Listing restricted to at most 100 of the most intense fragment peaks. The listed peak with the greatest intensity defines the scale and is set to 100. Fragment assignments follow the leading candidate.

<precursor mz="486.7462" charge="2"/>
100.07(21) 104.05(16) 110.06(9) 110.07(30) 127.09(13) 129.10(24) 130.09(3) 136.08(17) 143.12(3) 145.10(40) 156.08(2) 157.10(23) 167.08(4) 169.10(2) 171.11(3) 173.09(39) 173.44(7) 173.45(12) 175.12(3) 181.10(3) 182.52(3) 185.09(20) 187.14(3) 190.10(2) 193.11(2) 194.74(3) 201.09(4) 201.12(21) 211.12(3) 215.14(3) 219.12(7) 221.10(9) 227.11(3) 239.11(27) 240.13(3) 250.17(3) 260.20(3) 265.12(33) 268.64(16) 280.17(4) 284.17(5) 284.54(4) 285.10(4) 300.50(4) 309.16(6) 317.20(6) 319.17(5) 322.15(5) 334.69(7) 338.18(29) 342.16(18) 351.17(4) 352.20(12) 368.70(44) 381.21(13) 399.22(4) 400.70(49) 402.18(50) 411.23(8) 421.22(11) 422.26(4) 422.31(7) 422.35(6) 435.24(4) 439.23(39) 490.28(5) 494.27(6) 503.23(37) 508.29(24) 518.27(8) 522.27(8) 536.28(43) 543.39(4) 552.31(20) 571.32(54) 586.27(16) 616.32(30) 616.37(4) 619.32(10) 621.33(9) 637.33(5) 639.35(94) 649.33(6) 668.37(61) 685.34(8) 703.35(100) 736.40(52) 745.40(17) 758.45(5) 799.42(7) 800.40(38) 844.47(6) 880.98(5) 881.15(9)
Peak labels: [(104.05, "imm M"), (110.07, "imm H"), (145.10, "a2"), (173.09, "b2"), (201.12, "y2-64"), (265.12, "y2"), (338.18, "y3-64"), (352.20, "internal LTH"), (368.70, "y7-64(2+)"), (399.22, "internal TPSL"), (400.70, "y7(2+)"), (402.18, "y3"), (439.23, "y4-64"), (503.23, "y4"), (536.28, "internal PSLTH"), (552.31, "y5-64"), (616.32, "y5"), (639.35, "y6-64"), (685.34, "y6-18"), (703.35, "y6"), (736.40, "y7-64"), (800.40, "y7")]
Top hit: ATPSLTHM(+15.99)V (prob. 99%)
Explained intensity: 56%; Cleavages seen: 6 of 8; Source protein: Phosphatase and actin regulator 4 (PHACTR4, Q8IZ21); Position in protein: 245-253; Protein's organism: Homo sapiens

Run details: The sample originates from Homo sapiens. Cryomilled cells lysed in IGEPAL buffer; HLA-I complexes captured with W6/32 antibody, eluted with 10% acetic acid, RP-HPLC fractionated into 48 fractions concatenated to 10; nanoLC C18 Orbitrap Fusion DDA, HCD, no enzyme. Protease treatment was omitted before the peptides were measured. Spectrometer: Orbitrap Fusion.